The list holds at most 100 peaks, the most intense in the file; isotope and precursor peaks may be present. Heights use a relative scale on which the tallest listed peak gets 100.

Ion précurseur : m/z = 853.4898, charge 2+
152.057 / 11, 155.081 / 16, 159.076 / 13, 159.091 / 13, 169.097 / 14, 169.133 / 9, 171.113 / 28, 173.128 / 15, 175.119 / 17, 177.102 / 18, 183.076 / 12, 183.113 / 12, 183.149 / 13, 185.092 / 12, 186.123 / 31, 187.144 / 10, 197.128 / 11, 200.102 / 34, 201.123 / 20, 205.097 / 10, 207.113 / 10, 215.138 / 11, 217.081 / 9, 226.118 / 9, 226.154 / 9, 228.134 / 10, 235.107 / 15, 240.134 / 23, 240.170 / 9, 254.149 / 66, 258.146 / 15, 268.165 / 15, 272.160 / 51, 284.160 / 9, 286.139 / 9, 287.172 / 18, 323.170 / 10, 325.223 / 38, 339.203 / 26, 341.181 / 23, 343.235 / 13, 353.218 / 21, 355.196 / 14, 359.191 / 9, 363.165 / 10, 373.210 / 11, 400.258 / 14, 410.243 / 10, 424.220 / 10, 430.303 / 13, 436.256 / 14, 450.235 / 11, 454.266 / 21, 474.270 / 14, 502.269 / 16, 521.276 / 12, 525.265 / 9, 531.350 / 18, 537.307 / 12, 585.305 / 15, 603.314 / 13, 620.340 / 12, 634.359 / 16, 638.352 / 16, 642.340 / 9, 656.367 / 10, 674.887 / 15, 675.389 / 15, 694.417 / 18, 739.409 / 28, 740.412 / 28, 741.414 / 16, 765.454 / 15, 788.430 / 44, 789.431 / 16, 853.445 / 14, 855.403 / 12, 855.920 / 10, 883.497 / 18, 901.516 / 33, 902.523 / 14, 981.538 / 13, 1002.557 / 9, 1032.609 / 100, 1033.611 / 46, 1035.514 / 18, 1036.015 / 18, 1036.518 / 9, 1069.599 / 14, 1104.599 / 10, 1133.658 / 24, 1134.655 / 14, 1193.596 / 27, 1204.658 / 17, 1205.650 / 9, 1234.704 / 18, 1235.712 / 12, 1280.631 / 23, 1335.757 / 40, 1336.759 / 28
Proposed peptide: IGTVTTTPGIAYTGKLL
Probability: 99%
Other contenders: none
Modified residues: none
Theoretical neutral mass: 1704.9662 Da
Precursor mass error: -0.7 ppm
Intensity explained: 42%
Bond coverage: 10 of 16
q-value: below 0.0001
Protein match: Phosphoribosylformylglycinamidine cyclo-ligase (purM, Q5LRF9)
Measured neutral mass: 1704.965 Da
Peak identities: [(1032.609, "y10"), (254.149, "b3-H2O"), (272.160, "b3"), (1033.611, "y10 isotope"), (788.430, "y16-NH3 2+"), (1335.757, "y13"), (171.113, "b2"), (1336.759, "y13 isotope"), (339.203, "int(PGIA)"), (1133.658, "y11"), (240.134, "int(GTV-H2O)"), (353.218, "b4-H2O"), (454.266, "b5-H2O"), (1234.704, "y12"), (694.417, "y6"), (287.172, "int(TGK)"), (531.350, "y5"), (502.269, "int(PGIAY)"), (765.454, "y7"), (268.165, "int(PGI)"), (258.146, "int(GTV)"), (400.258, "int(TGKL)"), (1134.655, "y11 isotope"), (603.314, "int(PGIAYT)"), (430.303, "y4"), (1235.712, "y12 isotope"), (450.235, "int(YTGK)"), (656.367, "b7-H2O"), (359.191, "int(GTVT)")]

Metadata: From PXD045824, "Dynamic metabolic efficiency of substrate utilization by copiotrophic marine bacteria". The study's record names Alteromonas macleodii and Ruegeria pomeroyi DSS-3. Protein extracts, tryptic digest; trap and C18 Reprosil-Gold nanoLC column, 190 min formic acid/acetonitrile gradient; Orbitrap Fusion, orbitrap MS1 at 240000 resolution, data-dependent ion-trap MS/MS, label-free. Sample details: strain: DSS-3; material: cells; medium: glucose + acetate. Digestion enzyme: trypsin. Measurements were performed with Orbitrap Fusion as the instrument.